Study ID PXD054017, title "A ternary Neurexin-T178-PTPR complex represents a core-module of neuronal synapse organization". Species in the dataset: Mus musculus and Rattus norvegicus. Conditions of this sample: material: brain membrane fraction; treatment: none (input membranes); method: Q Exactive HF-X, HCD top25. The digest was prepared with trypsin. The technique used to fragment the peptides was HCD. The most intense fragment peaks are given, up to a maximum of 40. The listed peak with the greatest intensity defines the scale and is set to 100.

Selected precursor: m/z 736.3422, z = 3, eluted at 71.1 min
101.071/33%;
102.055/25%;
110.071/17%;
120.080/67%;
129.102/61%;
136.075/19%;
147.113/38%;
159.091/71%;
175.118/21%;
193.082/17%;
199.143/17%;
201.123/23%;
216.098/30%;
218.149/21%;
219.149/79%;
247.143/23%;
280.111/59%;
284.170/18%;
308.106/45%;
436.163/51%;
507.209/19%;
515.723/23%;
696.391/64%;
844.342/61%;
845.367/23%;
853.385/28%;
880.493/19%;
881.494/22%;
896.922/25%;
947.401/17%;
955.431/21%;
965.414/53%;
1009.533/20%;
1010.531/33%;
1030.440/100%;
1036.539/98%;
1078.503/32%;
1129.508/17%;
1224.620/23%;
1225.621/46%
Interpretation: EAEKYSGAELVWC[Propionamide]QEEHK
Confidence in the match: 35%
Matched peaks:
101.071/33% immonium Q;
102.055/25% a(1);
110.071/17% immonium H;
120.080/67% ?;
129.102/61% y(1)-H2O;
136.075/19% immonium Y;
147.113/38% y(1);
159.091/71% immonium W;
175.118/21% ?;
193.082/17% ?;
199.143/17% ?;
201.123/23% ?;
216.098/30% SGA internal;
218.149/21% ?;
219.149/79% ?;
247.143/23% ?;
280.111/59% ?;
284.170/18% y(2);
308.106/45% ?;
436.163/51% ?;
507.209/19% y(7)-NH3++;
515.723/23% y(7)++;
696.391/64% ?;
844.342/61% ?;
845.367/23% ?;
853.385/28% ?;
880.493/19% ?;
881.494/22% ?;
896.922/25% ?;
947.401/17% b(9)-H2O;
955.431/21% ?;
965.414/53% b(9);
1009.533/20% ?;
1010.531/33% ?;
1030.440/100% y(7);
1036.539/98% ?;
1078.503/32% b(10);
1129.508/17% y(8);
1224.620/23% ?;
1225.621/46% ?